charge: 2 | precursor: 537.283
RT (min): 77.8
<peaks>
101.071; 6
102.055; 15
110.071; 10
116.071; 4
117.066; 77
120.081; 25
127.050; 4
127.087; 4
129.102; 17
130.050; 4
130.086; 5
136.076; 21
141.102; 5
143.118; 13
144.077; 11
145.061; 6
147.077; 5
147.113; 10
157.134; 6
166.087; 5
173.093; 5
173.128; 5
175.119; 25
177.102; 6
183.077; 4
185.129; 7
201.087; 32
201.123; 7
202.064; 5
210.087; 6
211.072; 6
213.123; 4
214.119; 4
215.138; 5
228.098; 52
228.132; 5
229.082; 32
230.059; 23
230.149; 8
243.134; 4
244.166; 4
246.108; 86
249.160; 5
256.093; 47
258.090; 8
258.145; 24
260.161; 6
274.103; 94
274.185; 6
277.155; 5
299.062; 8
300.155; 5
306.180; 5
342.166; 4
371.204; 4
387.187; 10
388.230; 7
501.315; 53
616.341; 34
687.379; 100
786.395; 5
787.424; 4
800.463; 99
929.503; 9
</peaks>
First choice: [Carbamidomethyl]-SEIADLNVR [85%]
Modifications: carbamidomethylation on the N-terminus; Calculated mass: 1072.5513 Da; Explained intensity: 62%; Backbone bonds with an ion: 8 of 8; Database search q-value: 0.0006; Protein's organism: Homo sapiens; Measured neutral mass: 1072.551 Da; Order not fixed by the main ion series: none
Assigned peaks: Imm-E (102.055); a1 (117.066); b1 (145.061); int. IA-28 (157.134); y1 (175.119); int. IA (185.129); int. NV (214.119); int. EI-28 (215.138); int. EI (243.134); a2 (246.108); b2-18 (256.093); b2 (274.103); y2 (274.185); int. IAD (300.155); y3-17 (371.204); b3 (387.187); y3 (388.230); y4 (501.315); y5 (616.341); y6 (687.379); y7 (800.463); y8 (929.503)

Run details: Sampled organism(s): Homo sapiens. Tape-stripped stratum corneum; RapiGest extraction with sonication and heating, TCEP reduction, iodoacetamide alkylation, trypsin digestion, Oasis HLB desalting; label-free LC-MS/MS on Q Exactive. The digest was prepared with trypsin. Instrument: Q Exactive, HCD.